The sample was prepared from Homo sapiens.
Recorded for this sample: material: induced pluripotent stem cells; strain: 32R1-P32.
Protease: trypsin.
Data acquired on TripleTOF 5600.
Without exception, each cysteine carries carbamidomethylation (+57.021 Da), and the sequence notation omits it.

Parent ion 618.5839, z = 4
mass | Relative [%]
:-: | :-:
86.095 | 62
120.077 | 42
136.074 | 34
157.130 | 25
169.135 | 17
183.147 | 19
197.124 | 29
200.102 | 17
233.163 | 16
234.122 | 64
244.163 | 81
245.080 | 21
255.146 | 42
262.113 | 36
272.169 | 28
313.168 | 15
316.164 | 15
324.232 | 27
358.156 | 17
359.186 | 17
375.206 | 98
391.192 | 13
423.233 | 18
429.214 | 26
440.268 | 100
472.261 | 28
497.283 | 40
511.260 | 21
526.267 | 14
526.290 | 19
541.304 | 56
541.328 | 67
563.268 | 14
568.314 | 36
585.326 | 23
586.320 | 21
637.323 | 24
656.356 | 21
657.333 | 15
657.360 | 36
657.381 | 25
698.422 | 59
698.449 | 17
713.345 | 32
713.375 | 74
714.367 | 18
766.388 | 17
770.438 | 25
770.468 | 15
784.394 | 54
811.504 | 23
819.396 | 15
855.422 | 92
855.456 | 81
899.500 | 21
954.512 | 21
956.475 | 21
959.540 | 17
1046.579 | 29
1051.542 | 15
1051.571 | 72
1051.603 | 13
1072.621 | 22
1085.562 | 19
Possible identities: {"NFLPILFNLYGQPVAAGDTPAPR": 0.99}
Calculated monoisotopic mass: 2470.3009 Da
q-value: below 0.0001
Order not shown by the fragments: N1-L3, F7-N8, Y10-Q12, G17-D18, P20-A21, P22-R23
Ions assigned: 440.27: y4; 375.21: b3; 855.42: y9; 234.12: a2; 86.10: L/I immonium; 698.42: b6; 541.30: y5; 784.39: y8; 255.15: y2-NH3; 568.31: b5-NH3; 136.07: Y immonium; 713.35: y7; 272.17: y2; 472.26: b4; 1072.62: b9; 954.51: y10; 526.29: y11^2; 423.23: y4-NH3; 766.39: y8-H2O; 200.10: int AAG; 959.54: b8; 1051.54: y11